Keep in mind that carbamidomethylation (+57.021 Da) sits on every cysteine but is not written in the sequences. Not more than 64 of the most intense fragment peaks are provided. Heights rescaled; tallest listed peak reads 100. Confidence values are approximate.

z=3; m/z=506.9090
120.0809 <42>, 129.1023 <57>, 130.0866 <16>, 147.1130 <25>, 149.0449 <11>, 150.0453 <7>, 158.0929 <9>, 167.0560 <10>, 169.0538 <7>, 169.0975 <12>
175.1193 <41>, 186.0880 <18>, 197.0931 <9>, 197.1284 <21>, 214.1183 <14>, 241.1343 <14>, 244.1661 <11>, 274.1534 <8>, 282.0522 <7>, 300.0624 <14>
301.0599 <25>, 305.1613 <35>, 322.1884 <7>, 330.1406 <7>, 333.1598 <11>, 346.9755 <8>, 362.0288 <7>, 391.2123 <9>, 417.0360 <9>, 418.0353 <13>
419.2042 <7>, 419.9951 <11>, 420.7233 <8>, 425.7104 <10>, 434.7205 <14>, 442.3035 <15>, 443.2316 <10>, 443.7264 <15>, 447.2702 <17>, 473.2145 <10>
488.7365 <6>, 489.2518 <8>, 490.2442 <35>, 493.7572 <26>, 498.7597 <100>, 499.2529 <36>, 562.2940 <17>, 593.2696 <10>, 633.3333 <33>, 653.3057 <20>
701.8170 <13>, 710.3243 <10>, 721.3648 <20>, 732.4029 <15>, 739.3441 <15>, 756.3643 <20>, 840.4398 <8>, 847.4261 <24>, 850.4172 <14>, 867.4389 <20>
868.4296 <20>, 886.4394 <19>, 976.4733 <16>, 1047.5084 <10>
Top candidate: VNSGNAEDVADSGRK (0.99)
PTMs: none; Molecular formula: C59H99N21O26; Explained intensity: 28%; Cleavages seen: 10 of 14; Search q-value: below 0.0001; Protein: Cystatin LXN-type domain-containing protein (lxn, A0A8C4DFK9); Location: 104-118; Species: Dicentrarchus labrax; Precursor neutral mass: 1517.705 Da; Order not shown by the fragments: S3-N5, S12-R14
Labelled peaks: 147.11 is y1, 447.27 is y4, 562.29 is y5, 633.33 is y6, 732.40 is y7, 847.43 is y8, 976.47 is y9, 488.74 is y9(2+), 1047.51 is y10, 653.31 is y13(2+), 710.32 is y14(2+), 214.12 is b2, 129.10 is y1-H2O, 130.09 is y1-NH3, 701.82 is y14-NH3(2+), 197.09 is b2-NH3, 330.14 is int(SGNA)

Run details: The sample was obtained from Dicentrarchus labrax. Sample details: material: blood serum. Protease for the digest: trypsin. Mass spectrometer used: Orbitrap Exploris 480.